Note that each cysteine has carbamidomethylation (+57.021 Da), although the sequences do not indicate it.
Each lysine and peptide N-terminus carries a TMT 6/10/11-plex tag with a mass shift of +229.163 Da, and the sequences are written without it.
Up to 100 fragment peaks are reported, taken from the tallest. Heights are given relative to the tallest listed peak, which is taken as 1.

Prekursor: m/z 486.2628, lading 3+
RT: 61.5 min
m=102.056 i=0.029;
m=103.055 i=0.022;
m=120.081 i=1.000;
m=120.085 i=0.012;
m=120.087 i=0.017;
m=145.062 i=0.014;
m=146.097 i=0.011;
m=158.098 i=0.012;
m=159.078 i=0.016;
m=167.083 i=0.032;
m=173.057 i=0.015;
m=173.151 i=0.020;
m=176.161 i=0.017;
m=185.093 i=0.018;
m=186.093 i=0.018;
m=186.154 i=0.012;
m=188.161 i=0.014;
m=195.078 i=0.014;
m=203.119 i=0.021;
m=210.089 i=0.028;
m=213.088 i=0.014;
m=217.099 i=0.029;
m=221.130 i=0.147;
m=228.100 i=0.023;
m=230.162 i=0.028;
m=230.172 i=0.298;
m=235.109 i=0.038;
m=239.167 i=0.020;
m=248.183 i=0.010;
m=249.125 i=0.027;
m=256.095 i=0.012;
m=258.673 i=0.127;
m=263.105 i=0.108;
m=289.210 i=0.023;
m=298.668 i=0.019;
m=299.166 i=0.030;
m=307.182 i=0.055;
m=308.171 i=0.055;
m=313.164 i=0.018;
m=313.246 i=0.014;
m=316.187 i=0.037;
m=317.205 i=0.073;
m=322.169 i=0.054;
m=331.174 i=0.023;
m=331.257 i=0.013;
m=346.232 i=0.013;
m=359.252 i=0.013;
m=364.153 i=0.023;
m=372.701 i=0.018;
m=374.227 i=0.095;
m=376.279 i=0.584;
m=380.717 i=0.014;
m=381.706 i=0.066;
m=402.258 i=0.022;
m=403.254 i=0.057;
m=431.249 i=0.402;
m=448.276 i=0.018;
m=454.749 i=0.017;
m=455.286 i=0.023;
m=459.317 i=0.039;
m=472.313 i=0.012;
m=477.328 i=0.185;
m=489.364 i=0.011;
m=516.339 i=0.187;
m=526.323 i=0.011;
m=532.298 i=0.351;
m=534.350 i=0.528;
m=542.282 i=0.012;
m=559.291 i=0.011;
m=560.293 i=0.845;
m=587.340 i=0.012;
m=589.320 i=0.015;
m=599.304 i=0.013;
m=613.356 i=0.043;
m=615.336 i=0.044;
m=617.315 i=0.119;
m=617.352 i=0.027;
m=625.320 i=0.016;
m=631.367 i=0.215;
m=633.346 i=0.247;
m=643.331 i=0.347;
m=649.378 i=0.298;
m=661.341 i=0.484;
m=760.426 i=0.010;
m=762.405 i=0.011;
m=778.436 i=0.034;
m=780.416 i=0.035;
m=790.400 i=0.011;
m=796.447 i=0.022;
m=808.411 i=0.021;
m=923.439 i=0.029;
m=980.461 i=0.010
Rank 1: SGGETFDGTK
Match probability: 0.99
Mods: only the fixed ones
Chemical formula: C57[13C]8H103N13[15N]2O22
Calculated mass: 1455.7611 Da
Precursor mass error: +3.7 ppm
Share of listed intensity explained: 86%
Bonds covered: 9 of 9
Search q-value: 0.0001
Precursor neutral mass: 1455.767 Da
Order taken from the database: none
Assignments: 102.06 (imm(E)); 120.08 (imm(F)); 145.06 (int DG-CO); 159.08 (int GT); 173.06 (int DG); 221.13 (int TF-CO); 230.16 (y2-H2O(2+)); 230.17 (intact tag); 235.11 (int FD-CO); 239.17 (y2(2+)); 249.13 (int TF); 258.67 (y3-H2O(2+)); 263.11 (int FD); 289.21 (a1); 316.19 (y4-H2O(2+)); 317.21 (b1); 346.23 (a2); 359.25 (y1-NH3); 364.15 (int TFD); 374.23 (b2); 376.28 (y1); 403.25 (a3); 431.25 (b3); 459.32 (y2-H2O); 477.33 (y2); 516.34 (y3-H2O); 532.30 (a4); 534.35 (y3); 542.28 (y8(2+)); 560.29 (b4); 631.37 (y4-H2O); 633.35 (a5); 643.33 (b5-H2O); 649.38 (y4); 661.34 (b5); 778.44 (y5-H2O); 780.42 (a6); 790.40 (b6-H2O); 796.45 (y5); 808.41 (b6); 923.44 (b7); 980.46 (b8)

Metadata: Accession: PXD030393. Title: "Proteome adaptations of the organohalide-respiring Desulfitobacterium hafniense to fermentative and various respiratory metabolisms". Origin (species): Desulfitobacterium hafniense DCB-2. Sample details: strain: DCB-2; material: cells; extract: OFF-Gel peptide fraction; fraction: 01. The peptides come from proteins digested with trypsin. Measured on Orbitrap Fusion Lumos (HCD).